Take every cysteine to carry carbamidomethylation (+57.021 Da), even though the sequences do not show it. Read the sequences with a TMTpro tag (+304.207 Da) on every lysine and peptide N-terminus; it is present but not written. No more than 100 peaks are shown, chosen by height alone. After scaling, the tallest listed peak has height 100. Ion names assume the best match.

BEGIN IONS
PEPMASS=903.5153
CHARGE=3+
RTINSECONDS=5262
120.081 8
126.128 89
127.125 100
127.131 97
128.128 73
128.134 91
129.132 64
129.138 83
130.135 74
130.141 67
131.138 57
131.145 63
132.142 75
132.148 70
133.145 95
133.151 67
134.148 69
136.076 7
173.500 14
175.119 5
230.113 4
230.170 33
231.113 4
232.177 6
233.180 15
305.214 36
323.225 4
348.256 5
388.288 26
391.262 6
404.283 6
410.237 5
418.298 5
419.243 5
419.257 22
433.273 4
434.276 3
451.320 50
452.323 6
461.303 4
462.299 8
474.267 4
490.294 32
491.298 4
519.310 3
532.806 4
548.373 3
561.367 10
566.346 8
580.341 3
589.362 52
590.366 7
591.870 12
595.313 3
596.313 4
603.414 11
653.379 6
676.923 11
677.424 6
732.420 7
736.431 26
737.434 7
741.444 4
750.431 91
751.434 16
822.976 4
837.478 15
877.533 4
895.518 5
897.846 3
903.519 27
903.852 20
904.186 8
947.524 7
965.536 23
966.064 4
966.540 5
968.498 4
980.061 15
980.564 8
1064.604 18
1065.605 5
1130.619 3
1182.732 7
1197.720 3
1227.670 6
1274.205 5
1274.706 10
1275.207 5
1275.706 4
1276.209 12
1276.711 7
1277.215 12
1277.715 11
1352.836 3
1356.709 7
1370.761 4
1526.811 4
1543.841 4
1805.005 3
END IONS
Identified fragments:
451.320	y1+ +K
566.346	y2+ +D
653.379	y3+ +S
750.431	y4+ +P
1182.732	y5+ +K
591.870	y5++
1352.836	y7+ +GL
676.923	y7++
741.444	y8++ +E
822.976	y9++ +Y
419.257	b1+ +N
490.294	b2+ +A
589.362	b3+ +V
736.431	b4+ +F
837.478	b5+ +T
965.536	b6+ +Q
1064.604	b7+ +V
1227.670	b8+ +Y
1356.709	b9+ +E
1526.811	b11+ +GL
980.061	b12++ +K
732.420	y4-H2O+
947.524	b6-H2O+
391.262	a1+
462.299	a2+
561.367	a3+
897.846	precursor-NH3+++
903.519	precursor+++
230.113	int(TQ)
603.414	int(GLK)
120.081	imm(F)
136.076	imm(Y)
305.214	cleaved tag
126.128	tag reporter
127.125	tag reporter
127.131	tag reporter
128.128	tag reporter
128.134	tag reporter
129.132	tag reporter
129.138	tag reporter
130.135	tag reporter
130.141	tag reporter
131.138	tag reporter
131.145	tag reporter
132.142	tag reporter
132.148	tag reporter
133.145	tag reporter
133.151	tag reporter
134.148	tag reporter
452.323	y1+ 13C
491.298	b2+ 13C
590.366	b3+ 13C
677.424	y7++ 13C
737.434	b4+ 13C
751.434	y4+ 13C
903.852	precursor+++ 13C
904.186	precursor+++ 13C2
966.540	b6+ 13C
980.564	b12++ 13C
1065.605	b7+ 13C
Ranking:
  NAVFTQVYEGLKPSDK - 0.99
Mass error: -4.6 ppm | Cleavages seen: 14 of 15

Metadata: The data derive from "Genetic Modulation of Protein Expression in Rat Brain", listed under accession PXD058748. The sample was taken from Rattus norvegicus. Experimental condition: material: whole brain. The digesting enzyme was trypsin. Note that the data were acquired on Orbitrap Fusion with HCD fragmentation.